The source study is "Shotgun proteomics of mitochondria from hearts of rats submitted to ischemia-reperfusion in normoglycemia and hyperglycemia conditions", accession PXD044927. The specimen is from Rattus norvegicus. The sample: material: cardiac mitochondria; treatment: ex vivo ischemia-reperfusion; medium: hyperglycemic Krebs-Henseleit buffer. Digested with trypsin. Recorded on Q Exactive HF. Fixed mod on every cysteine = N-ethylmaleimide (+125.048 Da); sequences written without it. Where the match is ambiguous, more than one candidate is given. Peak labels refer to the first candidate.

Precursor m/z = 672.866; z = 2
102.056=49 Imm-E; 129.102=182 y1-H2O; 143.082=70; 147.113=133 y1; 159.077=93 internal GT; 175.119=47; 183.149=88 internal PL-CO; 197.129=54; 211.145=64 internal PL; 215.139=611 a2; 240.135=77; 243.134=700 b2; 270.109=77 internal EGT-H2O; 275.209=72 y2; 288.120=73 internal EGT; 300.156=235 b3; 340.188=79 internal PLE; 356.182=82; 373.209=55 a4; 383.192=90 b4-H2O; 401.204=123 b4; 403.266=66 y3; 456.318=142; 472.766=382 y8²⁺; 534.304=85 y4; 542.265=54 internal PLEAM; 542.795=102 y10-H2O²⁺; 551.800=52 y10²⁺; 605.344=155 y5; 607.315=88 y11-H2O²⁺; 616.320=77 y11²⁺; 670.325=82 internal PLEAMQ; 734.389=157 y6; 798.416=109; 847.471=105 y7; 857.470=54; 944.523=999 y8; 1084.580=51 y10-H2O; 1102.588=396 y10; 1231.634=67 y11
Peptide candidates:
1) IEGTPLEAMQKK (0.99)
Modified residues: none
Chemical formula: C58H101N15O19S
Theoretical neutral mass: 1343.7119 Da
Cleavages seen: 11 of 11
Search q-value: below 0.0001
Observed mass: 1343.717 Da
Order not fixed by the main ion series: none